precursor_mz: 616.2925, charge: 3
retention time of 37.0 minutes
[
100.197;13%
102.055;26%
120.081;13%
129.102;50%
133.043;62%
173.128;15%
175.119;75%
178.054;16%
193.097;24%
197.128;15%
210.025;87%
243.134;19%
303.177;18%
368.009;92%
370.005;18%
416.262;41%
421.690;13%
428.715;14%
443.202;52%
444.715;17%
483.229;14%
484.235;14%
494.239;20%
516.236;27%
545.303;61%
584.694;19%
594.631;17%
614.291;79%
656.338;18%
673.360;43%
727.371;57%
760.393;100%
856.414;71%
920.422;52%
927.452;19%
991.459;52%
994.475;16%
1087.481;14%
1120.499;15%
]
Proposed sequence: AREQELEAC[Carbamidomethyl]SQELQR
P(correct): 0.99
Chemical formula: C73H123N25O29S | Monoisotopic mass: 1845.8639 Da | Mass error: -4.5 ppm | Explained intensity: 60% | Bonds covered: 10 of 14 | Protein: Leucine zipper putative tumor suppressor 2 (Lzts2, Q91YU6) | Position in protein: 503-517 | Stretches of unproven order: A1-E5
Peak identities:
175.12 y1 +R
303.18 y2 +Q
416.26 y3 +L
545.30 y4 +E
673.36 y5 +Q
760.39 y6 +S
920.42 y7 +C[Carbamidomethyl]
991.46 y8 +A
1120.50 y9 +E
614.29 b5
727.37 b6 +L
856.41 b7 +E
428.72 b7++
927.45 b8 +A
1087.48 b9 +C[Carbamidomethyl]
656.34 y5-NH3
243.13 int(EL)
102.06 imm E
133.04 imm C(cam)

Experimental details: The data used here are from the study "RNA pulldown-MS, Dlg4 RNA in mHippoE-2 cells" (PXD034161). The biological material was derived from Mus musculus. Cleavage enzyme: trypsin. MS instrument: Q Exactive HF.